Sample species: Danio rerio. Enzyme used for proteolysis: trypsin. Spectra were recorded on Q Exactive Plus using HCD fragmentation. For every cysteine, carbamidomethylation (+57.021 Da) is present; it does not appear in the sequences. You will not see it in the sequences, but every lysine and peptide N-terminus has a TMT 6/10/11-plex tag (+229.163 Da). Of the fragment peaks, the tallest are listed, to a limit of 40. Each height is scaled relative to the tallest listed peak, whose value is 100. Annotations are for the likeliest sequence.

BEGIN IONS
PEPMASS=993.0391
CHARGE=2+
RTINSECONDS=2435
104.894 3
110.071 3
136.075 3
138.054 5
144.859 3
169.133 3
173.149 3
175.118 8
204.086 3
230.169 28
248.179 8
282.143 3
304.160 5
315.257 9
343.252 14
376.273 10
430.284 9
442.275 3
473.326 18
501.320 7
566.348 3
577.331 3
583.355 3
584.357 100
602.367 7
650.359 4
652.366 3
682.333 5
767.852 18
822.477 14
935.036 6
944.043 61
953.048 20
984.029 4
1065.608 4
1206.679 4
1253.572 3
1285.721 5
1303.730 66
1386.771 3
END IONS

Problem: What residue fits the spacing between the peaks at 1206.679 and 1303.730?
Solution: Observed difference: 97.051. Matching residue: proline (P). Residue mass: 97.053.

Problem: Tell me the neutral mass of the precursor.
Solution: Mass (neutral) 1984.064 Da, computed as (m/z − 1.00728) × 2.

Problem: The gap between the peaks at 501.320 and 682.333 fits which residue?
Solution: The gap amounts to 181.013; the matching residue is threonine (T) with phosphorylation at residue mass 181.014.

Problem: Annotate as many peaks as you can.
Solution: 175.118 y1 | 442.275 y4 | 822.477 y8 | 1206.679 y12 | 1303.730 y13 | 652.366 y13^2 | 343.252 b1 | 430.284 b2 | 501.320 b3 | 682.333 b4 | 1285.721 y13-H2O | 1386.771 y14-H3PO4 | 584.357 b4-H3PO4 | 1065.608 b9-H3PO4 | 315.257 a1 | 473.326 a3 | 944.043 prec-H3PO4^2 | 984.029 prec-H2O^2 | 282.143 internal PPS | 230.169 whole tag

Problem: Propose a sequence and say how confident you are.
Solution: ISAT(ph)PPSSLPPSVAPVR
Certainty: firm, 99%